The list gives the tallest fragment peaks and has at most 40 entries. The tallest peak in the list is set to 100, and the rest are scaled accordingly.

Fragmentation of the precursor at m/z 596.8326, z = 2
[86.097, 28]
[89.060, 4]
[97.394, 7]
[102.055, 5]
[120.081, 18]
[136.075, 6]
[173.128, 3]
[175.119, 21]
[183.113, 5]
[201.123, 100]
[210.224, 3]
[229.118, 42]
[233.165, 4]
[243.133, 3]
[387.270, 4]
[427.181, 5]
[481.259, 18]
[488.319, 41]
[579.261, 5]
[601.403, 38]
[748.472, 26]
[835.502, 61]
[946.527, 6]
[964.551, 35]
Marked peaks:
175.12	y1
387.27	y3
488.32	y4
601.40	y5
748.47	y6
835.50	y7
964.55	y8
229.12	b2
946.53	y8-H2O
427.18	b4-H2O
201.12	a2
243.13	int. LE
86.10	imm. L/I
102.06	imm. E
120.08	imm. F
Best match: DLESFITLVR (confidence 0.99)
Theoretical neutral mass: 1191.6499 Da; Bonds covered: 7 of 9; Protein match: Leucine-rich PPR motif-containing protein, mitochondrial (NEZAVI_LOCUS12361, A0A9P0HKJ4); Position in protein: 527-536; Observed mass: 1191.651 Da

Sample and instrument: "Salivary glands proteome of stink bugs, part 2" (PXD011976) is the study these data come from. Sample source (organism): Nezara viridula. Experimental condition: material: salivary glands; sex and stage: mature female; extract: soluble protein extract, trypsin digest. Proteins were proteolysed with trypsin. The instrument in this experiment was Q Exactive Plus.